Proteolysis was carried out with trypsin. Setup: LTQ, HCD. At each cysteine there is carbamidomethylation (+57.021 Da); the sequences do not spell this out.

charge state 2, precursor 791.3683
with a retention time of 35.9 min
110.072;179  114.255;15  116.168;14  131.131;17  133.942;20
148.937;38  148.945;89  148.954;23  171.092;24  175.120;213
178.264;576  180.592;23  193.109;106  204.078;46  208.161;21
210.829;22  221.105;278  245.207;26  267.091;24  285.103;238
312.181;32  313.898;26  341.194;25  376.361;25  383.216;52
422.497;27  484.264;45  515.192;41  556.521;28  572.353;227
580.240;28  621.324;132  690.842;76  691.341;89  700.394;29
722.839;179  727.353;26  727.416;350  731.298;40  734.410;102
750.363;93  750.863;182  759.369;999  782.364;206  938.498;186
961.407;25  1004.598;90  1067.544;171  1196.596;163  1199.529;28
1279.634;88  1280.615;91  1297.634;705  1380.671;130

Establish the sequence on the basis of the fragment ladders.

The neutral mass of the precursor (m/z 791.3683, 2+) is 1580.722 Da.

We read the y series from the C-terminus, starting from water plus a proton (19.018):
y1 175.120: +156.102 = R
y2 312.181: +137.061 = H
y3 383.216: +71.035 = A
y4 484.264: +101.048 = T
y5 621.324: +137.060 = H
y6 734.410: +113.086 = L/I
y8 938.498: +204.088 = a gap that could be F + G
y9 1067.544: +129.046 = E
y10 1196.596: +129.052 = E
y11 1297.634: +101.038 = T
Step from the last y ion to MH+: 284.10 = a gap that could be H + M(+15.99)

b ladder from the N-terminus, baseline proton = 1.007:
b2 285.103: +284.096 = a gap that could be H + M(+15.99)
b4 515.192: +230.089 = a gap that could be E + T, or M + V
b ion 961.407: +446.215 = unidentified residues
b ion 1199.529: +238.122 = a gap that could be H + T
Interval from the last b ion to the full peptide (MH+ less H2O): 364.19 = unidentified residues

Reading, N- to C-terminus: {284.096}TEE{204.088}LHTAHR (unresolved stretches are given as masses). Mass does not tell L from I, so L stands for either.

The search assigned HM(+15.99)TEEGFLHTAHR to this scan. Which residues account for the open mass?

- HM(+15.99): calculated 284.094, observed 284.096
- GF: calculated 204.090, observed 204.088
The peptide's calculated mass is 1580.715 Da.

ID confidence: 99%
Ion assignments:
759.369,precursor-CH4SO++
1297.634,y11
221.105,b2-CH4SO
285.103,b2
175.120,y1
782.364,precursor-H2O++
938.498,y8
110.072,imm H
722.839,y12++
1067.544,y9
1196.596,y10
621.324,y5
1380.671,y12-CH4SO
734.410,y6
1280.615,y11-NH3
691.341,y12-CH4SO++ isotope
1279.634,y11-H2O
690.842,y12-CH4SO++
383.216,y3
484.264,y4
515.192,b4
312.181,y2
1199.529,b10
580.240,b5-CH4SO
961.407,b8
267.091,b2-H2O